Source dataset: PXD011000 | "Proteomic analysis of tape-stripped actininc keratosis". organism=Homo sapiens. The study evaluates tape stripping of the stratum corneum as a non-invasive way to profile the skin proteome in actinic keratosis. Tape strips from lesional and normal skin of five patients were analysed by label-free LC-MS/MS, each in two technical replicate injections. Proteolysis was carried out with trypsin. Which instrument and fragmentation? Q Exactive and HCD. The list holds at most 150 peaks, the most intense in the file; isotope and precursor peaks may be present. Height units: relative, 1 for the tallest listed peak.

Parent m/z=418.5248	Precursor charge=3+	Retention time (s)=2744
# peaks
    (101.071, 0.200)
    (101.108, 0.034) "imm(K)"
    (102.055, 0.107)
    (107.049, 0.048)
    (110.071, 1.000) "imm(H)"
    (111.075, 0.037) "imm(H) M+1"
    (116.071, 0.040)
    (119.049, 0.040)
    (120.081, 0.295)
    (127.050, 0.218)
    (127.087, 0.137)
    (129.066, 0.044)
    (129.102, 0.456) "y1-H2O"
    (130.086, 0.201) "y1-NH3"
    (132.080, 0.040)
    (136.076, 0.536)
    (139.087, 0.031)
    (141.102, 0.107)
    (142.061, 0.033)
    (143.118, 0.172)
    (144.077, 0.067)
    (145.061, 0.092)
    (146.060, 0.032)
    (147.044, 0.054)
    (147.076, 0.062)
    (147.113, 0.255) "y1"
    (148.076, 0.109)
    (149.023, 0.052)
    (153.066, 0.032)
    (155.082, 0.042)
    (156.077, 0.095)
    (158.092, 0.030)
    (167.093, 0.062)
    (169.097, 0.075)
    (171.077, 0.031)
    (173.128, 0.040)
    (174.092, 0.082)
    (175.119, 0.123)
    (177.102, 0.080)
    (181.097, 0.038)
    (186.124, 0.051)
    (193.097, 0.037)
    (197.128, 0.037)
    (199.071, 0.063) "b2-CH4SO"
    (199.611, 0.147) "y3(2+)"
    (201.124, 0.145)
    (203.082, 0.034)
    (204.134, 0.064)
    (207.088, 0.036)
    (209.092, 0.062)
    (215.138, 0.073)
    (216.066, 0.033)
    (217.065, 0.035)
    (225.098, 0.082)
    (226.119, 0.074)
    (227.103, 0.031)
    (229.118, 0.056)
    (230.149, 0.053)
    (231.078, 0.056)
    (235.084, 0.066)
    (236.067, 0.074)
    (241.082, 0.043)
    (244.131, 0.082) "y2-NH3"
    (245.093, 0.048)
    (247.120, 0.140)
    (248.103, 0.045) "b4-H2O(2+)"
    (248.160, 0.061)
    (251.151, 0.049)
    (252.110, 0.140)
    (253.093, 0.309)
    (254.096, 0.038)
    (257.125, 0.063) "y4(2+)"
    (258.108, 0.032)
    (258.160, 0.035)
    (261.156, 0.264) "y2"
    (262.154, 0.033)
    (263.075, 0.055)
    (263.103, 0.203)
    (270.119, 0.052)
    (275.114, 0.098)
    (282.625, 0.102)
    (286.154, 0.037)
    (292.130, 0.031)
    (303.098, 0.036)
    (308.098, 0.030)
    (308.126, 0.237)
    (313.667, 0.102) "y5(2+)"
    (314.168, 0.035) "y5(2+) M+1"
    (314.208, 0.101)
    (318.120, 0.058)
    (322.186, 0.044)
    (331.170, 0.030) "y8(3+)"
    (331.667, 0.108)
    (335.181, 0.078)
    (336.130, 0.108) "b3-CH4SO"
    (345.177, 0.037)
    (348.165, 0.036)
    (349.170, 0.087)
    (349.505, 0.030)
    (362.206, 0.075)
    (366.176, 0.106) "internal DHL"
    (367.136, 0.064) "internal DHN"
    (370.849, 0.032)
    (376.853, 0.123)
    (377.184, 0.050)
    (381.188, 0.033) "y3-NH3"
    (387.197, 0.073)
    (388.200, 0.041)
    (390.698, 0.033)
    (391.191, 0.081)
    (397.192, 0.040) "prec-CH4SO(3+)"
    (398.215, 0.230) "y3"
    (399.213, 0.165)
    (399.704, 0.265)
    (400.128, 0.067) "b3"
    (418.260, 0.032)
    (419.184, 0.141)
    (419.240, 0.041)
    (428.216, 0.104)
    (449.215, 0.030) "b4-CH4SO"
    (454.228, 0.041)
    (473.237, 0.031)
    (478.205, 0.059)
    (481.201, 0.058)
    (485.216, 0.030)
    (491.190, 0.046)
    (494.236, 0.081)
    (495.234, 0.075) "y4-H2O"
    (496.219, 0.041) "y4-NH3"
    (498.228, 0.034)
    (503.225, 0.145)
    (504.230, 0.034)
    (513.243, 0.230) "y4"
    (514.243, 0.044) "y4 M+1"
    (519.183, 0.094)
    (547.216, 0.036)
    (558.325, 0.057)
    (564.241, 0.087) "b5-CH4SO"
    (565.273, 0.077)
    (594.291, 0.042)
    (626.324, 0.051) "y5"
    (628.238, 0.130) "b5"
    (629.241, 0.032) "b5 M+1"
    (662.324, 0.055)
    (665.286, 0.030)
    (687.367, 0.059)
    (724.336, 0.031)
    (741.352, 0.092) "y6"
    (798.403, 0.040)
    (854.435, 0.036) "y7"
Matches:
1. M(ox)DHLDIDHNK - very high
Theoretical neutral mass: 1252.5506 Da | Matched intensity: 32% | Bonds covered: 8 of 9 | Source protein: Filaggrin (FLG, P20930) | Organism: Homo sapiens | Precursor neutral mass: 1252.553 Da | Residues the ladder does not order: M1-D2